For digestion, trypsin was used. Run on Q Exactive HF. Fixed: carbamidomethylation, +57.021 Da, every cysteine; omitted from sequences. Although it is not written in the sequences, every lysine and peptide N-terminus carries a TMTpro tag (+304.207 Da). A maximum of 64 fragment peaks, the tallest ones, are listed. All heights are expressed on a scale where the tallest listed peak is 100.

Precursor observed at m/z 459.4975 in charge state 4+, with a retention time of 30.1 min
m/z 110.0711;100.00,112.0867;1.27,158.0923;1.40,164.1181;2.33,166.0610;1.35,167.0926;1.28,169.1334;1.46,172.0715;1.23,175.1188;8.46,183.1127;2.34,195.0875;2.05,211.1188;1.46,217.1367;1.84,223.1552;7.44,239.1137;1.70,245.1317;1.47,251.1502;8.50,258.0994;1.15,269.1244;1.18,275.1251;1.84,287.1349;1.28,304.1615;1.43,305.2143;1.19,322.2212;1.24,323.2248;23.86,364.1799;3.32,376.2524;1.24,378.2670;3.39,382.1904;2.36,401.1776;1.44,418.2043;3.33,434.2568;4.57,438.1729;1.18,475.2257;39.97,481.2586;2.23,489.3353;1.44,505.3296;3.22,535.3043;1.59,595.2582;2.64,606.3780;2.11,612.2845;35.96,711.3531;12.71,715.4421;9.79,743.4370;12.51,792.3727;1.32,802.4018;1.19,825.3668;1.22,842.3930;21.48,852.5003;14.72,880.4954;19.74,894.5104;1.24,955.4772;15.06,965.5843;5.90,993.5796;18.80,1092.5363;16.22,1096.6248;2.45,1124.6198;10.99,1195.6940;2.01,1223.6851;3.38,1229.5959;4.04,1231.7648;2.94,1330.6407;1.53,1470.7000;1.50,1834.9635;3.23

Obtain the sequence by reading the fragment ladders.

The precursor m/z of 459.4975 at charge 4+ translates to a neutral mass of 1833.961 Da.

y ladder (C-terminus first), start = water + proton (19.018):
y1 175.1188: +156.1010 = R
y2 304.1615: +129.0427 = E
y3 418.2043: +114.0428 = N
y4 475.2257: +57.0214 = G
y5 612.2845: +137.0588 = H
y6 711.3531: +99.0686 = V
y7 842.3930: +131.0399 = M
y8 955.4772: +113.0842 = L/I
y9 1092.5363: +137.0591 = H
y10 1229.5959: +137.0596 = H
y11 1330.6407: +101.0448 = T
The gap from the last y ion to the whole peptide (MH+) is 504.33, which corresponds to a mass that would fit L/I + S, or T + V, after taking off the terminal +304.21

The b-ion series, read from the N-terminus, with a start of 1.007 (one proton):
b2 505.3296: +504.3223 = a mass that would fit L/I + S, or T + V, after taking off the terminal +304.21
b3 606.3780: +101.0484 = T
b4 743.4370: +137.0590 = H
b5 880.4954: +137.0584 = H
b6 993.5796: +113.0842 = L/I
b7 1124.6198: +131.0402 = M
b8 1223.6851: +99.0653 = V

Result: [504.3223 Da]THHLMVHGNER, incomplete where a mass is shown. Each L may be isoleucine.

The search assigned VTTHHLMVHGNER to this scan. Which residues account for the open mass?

504.3223: [+304.2071]-VT, 504.323 by calculation
Whole peptide: calculated 1833.959 Da, measured 1833.961.

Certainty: secure
Peaks accounted for:
mz,ion
175.1188,y1
304.1615,y2
418.2043,y3
475.2257,y4
612.2845,y5
711.3531,y6
842.3930,y7
955.4772,y8
1092.5363,y9
1229.5959,y10
1330.6407,y11
505.3296,b2
606.3780,b3
743.4370,b4
880.4954,b5
993.5796,b6
1124.6198,b7
1223.6851,b8
158.0923,y1-NH3
287.1349,y2-NH3
401.1776,y3-NH3
595.2582,y5-NH3
825.3668,y7-NH3
715.4421,a4
852.5003,a5
965.5843,a6
1096.6248,a7
1195.6940,a8
1834.9635,p
167.0926,internal-HG-CO
172.0715,internal-GN
195.0875,internal-HG
211.1188,internal-TH-CO
217.1367,internal-LM-CO
223.1552,internal-HL-CO
239.1137,internal-TH
245.1317,internal-LM
251.1502,internal-HL
275.1251,internal-HH
382.1904,internal-HLM
438.1729,internal-HGNE
481.2586,internal-HLMV
110.0711,imm H
112.0867,imm R-NH3
305.2143,cleaved tag